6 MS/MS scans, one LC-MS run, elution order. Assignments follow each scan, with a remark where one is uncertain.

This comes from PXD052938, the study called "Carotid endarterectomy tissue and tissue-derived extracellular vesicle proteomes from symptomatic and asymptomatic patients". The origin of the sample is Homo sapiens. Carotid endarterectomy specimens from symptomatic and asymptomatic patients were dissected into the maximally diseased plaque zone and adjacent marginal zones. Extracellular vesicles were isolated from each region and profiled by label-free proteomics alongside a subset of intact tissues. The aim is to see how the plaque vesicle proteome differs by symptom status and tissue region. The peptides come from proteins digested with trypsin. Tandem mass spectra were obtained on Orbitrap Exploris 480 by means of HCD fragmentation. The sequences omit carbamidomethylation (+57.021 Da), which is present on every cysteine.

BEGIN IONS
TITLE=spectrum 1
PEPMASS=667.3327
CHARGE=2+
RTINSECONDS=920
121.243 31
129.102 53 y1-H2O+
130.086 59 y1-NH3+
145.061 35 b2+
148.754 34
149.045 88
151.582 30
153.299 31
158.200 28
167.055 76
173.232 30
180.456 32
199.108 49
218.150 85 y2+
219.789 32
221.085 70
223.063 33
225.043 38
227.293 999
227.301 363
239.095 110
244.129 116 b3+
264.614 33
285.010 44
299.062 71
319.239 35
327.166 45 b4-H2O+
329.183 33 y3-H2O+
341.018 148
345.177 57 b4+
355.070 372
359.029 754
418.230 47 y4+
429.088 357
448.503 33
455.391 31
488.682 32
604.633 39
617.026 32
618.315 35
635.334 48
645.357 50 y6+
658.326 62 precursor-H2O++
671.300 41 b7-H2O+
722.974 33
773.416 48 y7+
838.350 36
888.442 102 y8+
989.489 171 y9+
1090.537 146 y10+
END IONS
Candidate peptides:
1. SGVTTDQVQAEAK 0.99
Matched intensity: 21%; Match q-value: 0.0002; Precursor neutral mass: 1332.651 Da

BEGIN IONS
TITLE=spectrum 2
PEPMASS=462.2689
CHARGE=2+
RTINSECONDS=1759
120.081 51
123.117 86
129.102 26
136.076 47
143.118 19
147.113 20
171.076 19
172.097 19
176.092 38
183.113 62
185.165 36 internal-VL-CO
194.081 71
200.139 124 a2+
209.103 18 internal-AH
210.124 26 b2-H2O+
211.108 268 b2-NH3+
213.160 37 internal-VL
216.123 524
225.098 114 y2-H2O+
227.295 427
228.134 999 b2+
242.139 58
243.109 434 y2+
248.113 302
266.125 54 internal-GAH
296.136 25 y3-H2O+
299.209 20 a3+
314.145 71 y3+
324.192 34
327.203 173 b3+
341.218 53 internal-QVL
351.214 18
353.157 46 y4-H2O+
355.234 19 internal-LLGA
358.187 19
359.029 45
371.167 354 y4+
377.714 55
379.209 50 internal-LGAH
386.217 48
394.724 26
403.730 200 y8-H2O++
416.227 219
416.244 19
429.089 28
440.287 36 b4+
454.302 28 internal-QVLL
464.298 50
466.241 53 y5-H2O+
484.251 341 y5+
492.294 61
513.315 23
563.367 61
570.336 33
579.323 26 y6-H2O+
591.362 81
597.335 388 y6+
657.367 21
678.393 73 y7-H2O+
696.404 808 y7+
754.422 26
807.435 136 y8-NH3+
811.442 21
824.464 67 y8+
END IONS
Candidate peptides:
1. VQVLLGAHS 0.99
Matched intensity: 66%; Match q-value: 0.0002; Precursor neutral mass: 922.523 Da

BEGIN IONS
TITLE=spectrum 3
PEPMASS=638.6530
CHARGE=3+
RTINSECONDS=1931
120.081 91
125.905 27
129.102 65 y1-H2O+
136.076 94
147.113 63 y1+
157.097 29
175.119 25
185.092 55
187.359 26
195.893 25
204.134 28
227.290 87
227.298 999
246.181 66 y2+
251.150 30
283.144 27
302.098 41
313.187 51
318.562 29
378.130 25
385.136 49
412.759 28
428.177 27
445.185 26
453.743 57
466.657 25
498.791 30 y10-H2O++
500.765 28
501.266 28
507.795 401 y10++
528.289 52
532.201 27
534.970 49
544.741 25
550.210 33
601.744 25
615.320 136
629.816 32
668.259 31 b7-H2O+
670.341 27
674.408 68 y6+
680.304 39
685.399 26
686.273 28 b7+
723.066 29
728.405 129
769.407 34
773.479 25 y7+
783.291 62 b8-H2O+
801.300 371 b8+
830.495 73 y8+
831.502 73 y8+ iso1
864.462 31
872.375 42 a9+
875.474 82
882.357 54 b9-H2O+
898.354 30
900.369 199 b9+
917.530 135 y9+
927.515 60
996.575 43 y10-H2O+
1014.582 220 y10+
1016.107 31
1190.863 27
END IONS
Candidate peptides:
1. ASHTSDSDVPSGVTEVVVK 0.99
Matched intensity: 42%; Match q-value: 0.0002; Precursor neutral mass: 1912.937 Da

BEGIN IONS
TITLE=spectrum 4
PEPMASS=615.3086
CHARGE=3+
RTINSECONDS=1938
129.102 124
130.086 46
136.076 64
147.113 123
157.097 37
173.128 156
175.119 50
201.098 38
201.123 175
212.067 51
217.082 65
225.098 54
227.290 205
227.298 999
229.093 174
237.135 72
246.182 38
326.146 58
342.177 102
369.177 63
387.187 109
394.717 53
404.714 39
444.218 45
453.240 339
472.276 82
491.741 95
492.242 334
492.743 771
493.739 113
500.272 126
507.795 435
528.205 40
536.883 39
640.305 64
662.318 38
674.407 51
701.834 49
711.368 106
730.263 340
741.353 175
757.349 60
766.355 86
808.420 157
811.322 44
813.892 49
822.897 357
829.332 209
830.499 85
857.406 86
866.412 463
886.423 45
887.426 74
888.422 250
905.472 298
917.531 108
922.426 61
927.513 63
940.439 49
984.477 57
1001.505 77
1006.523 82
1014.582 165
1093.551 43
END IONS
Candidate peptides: unassigned
Precursor neutral mass: 1842.904 Da

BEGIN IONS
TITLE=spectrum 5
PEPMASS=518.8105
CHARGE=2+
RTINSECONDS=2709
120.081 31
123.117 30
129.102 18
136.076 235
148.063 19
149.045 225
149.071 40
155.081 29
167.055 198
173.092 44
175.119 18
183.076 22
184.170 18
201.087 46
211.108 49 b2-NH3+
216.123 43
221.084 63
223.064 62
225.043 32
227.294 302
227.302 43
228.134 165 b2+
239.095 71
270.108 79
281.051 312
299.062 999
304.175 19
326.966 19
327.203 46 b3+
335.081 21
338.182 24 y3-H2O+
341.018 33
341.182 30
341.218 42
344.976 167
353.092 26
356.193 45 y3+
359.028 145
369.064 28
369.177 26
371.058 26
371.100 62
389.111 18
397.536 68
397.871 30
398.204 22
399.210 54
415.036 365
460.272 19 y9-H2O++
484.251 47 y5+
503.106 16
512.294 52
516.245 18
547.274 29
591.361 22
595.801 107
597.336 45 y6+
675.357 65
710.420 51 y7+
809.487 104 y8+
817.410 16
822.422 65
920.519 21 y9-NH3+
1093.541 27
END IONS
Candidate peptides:
1. VQVLLGAHSL 0.90
Matched intensity: 12%; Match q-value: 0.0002; Precursor neutral mass: 1035.606 Da

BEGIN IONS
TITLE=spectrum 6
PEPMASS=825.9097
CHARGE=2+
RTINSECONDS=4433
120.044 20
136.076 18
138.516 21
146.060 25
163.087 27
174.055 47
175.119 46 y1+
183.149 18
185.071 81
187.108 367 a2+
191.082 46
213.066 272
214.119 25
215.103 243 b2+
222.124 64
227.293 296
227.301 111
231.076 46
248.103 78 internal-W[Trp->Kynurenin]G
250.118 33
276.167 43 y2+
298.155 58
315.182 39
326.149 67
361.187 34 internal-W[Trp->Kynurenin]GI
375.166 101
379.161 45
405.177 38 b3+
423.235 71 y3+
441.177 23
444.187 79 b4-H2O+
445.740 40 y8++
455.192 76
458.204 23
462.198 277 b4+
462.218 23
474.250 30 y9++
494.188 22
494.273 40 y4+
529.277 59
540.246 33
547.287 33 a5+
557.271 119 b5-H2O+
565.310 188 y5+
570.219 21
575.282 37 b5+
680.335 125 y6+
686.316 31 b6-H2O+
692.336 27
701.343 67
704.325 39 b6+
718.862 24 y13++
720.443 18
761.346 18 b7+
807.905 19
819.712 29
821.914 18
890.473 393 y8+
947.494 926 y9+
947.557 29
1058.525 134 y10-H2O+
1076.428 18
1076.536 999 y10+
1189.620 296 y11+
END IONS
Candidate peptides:
1. DVW[Trp->Kynurenin]GIEGPIDAAFTR 0.90
Matched intensity: 71%; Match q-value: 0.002; Precursor neutral mass: 1649.805 Da